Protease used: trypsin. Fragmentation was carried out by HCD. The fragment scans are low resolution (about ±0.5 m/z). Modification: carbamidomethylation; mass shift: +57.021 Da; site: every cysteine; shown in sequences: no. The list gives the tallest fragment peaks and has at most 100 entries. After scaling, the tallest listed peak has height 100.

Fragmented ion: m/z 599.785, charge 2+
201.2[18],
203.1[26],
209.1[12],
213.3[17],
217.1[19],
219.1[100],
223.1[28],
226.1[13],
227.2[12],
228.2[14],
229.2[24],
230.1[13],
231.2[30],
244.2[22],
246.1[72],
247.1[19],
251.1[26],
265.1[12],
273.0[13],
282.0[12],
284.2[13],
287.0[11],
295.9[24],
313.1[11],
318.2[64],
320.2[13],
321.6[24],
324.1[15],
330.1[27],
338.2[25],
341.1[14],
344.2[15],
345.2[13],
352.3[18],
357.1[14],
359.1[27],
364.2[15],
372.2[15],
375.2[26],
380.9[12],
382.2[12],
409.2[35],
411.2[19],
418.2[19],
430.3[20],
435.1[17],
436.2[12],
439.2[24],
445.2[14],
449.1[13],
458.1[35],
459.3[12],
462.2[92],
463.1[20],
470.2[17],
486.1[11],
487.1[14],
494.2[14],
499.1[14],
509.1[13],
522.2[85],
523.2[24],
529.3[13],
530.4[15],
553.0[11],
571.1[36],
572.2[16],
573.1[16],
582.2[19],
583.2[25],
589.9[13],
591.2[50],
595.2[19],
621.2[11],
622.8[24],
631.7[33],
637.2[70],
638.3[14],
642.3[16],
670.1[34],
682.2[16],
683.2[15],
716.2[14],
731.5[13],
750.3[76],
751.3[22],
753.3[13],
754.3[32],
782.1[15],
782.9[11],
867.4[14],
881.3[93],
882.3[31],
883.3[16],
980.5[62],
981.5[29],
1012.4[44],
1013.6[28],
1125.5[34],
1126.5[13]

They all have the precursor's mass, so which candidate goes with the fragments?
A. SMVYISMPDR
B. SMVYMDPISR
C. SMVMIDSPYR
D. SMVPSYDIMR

Answer: C
Matches among the b and y ions: 4 for A, 5 for B, 11 for C and 4 for D.

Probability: 99%
Assignments: 338.2 = y(2); 435.1 = y(3); 522.2 = y(4); 637.2 = y(5); 750.3 = y(6); 881.3 = y(7); 980.5 = y(8); 219.1 = b(2); 318.2 = b(3); 449.1 = b(4); 591.2 = parent-H2O^2; 523.2 = y(4)+i; 638.3 = y(5)+i; 751.3 = y(6)+i; 882.3 = y(7)+i; 981.5 = y(8)+i